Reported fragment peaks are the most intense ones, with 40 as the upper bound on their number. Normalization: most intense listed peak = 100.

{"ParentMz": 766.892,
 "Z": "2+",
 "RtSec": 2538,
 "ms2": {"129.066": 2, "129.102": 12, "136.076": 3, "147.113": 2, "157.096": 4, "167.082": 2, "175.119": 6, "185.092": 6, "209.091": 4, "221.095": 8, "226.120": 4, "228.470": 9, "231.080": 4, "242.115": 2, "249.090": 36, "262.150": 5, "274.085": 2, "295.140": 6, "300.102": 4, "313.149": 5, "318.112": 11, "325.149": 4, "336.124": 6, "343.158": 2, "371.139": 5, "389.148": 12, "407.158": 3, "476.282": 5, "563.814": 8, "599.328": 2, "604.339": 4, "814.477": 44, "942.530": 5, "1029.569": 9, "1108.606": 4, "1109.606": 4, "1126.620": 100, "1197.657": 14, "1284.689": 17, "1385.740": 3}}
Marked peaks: 175.119 y1 | 185.092 b2-CH4SO | 221.095 a2 | 226.120 QP internal | 231.080 b2-H2O | 249.090 b2 | 262.150 y2 | 295.140 PSQ-H2O internal | 313.149 PSQ internal | 318.112 b3-H2O | 336.124 b3 | 389.148 b4-H2O | 407.158 b4 | 476.282 y4 | 563.814 y10++ | 599.328 y11++ | 604.339 y5 | 814.477 y7 | 942.530 y8 | 1029.569 y9 | 1108.606 y10-H2O | 1109.606 y10-NH3 | 1126.620 y10 | 1197.657 y11 | 1284.689 y12 | 1385.740 y13
Likeliest peptide: M[+15.9949]TSAPSQPLQTISR
Confidence: 0.99
Modifications: oxidation on M1; Calculated monoisotopic mass: 1531.7664 Da; Cleavages seen: 11 of 13; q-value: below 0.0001; From protein: Protein MCM10 homolog (MCM10, Q7L590); Observed mass: 1531.769 Da; Residues whose order the peaks leave open: P8-L9, T11-I12

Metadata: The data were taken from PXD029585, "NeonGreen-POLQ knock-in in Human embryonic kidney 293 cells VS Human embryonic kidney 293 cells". The biological source of the sample is Homo sapiens. Sample conditions: strain: HEK-293T; material: nuclear extract; extract: mNeonGreen-Trap immunoprecipitation. Digestion of the proteins employed trypsin. Instrument: Orbitrap Exploris 480, HCD.